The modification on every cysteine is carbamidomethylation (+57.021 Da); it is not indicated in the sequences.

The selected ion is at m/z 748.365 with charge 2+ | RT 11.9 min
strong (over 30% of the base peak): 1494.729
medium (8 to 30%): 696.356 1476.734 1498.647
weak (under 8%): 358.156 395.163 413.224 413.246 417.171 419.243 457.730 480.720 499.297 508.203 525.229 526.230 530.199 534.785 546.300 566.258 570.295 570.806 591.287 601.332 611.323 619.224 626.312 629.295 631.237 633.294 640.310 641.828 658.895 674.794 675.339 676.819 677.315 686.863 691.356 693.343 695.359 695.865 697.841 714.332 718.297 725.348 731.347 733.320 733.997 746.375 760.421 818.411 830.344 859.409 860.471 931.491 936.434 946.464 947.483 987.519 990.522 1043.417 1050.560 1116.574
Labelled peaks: 413.224: y3 +HTR, 760.421: y6 +PLH, 990.522: y8 +ET, 697.841: y11++ +FQE, 946.464: b8, 718.297: b6-H2O
Leading candidate: TFQEETPLHHTR
Probability: 90%
Modified residues: none
Molecular formula: C65H98N20O21
Monoisotopic mass: 1494.7215 Da
Bond coverage: 5 of 11
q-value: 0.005
Protein: MKIAA0218 protein (Tatdn2, Q571H2)
Position in protein: 499-510
Taxon: Mus musculus

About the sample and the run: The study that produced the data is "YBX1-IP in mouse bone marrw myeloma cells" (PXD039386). Source species: Mus musculus. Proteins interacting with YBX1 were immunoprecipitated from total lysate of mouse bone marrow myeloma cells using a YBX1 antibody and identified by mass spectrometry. Enzymatic digestion was performed using trypsin. For these measurements the instrument was Q Exactive HF and fragmentation was done by CID.